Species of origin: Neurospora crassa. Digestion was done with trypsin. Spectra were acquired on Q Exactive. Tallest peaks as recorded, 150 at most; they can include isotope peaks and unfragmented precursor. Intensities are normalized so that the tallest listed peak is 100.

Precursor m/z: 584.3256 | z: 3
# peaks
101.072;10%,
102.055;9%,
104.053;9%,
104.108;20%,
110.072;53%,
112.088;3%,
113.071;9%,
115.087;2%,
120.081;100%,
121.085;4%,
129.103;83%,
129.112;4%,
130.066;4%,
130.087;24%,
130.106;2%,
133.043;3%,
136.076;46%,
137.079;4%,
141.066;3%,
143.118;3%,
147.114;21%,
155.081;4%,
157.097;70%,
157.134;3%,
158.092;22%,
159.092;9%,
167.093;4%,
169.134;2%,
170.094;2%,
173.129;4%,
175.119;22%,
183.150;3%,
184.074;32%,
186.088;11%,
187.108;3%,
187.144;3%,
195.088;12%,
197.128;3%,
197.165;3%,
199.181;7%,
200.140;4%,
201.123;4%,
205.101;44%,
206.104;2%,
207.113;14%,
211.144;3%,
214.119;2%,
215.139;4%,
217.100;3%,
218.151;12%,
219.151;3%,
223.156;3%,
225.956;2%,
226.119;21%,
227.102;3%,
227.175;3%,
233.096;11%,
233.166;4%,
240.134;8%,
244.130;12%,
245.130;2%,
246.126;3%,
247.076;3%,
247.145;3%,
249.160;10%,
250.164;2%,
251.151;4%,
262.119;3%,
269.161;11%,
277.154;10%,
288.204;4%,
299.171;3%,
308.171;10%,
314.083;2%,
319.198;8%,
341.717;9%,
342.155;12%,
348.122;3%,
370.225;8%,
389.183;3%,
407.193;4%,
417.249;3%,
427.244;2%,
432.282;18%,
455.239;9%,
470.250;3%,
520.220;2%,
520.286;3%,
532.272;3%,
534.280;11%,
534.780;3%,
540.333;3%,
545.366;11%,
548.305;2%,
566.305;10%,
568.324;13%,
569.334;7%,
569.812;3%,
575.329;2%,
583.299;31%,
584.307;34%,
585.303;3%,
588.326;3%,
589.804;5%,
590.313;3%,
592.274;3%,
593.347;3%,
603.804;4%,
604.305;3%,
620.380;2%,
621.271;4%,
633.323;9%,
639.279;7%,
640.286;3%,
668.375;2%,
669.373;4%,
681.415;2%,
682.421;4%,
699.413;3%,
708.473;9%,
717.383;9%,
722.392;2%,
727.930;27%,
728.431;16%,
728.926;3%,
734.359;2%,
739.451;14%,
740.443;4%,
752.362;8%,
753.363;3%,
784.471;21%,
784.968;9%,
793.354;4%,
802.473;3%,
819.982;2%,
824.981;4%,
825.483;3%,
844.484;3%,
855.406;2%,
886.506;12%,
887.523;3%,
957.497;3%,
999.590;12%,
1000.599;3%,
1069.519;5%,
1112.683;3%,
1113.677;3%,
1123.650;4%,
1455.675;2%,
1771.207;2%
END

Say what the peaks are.
147.11 y1, 218.15 y2, 319.20 y3, 432.28 y4, 545.37 y5, 682.42 y6, 341.72 y6^2+, 739.45 y7, 370.23 y7^2+, 886.51 y8, 999.59 y9, 1112.68 y10, 233.10 b2, 348.12 b3, 639.28 b5, 752.36 b6, 1069.52 b9, 603.80 b10^2+, 129.10 y1-H2O, 130.09 y1-NH3, 200.14 y2-H2O, 201.12 y2-NH3, 621.27 b5-H2O, 734.36 b6-H2O, 205.10 a2, 308.17 int GHI, 342.16 int FGH, 407.19 int DKY, 455.24 int LFGH, 104.05 imm(M), 110.07 imm(H), 120.08 imm(F), 136.08 imm(Y), 121.09 imm(F) iso1, 137.08 imm(Y) iso1, 206.10 a2 iso1, 604.31 b10^2+ iso1, 640.29 b5 iso1, 753.36 b6 iso1, 1000.60 y9 iso1, 1113.68 y10 iso1

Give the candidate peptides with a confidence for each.
TMDKYLLFGHILTAK
P(correct): 99%

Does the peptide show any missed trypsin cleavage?
1: after K4.

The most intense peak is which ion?
m/z 120.081 is due to imm(F), that is, the immonium ion of phenylalanine.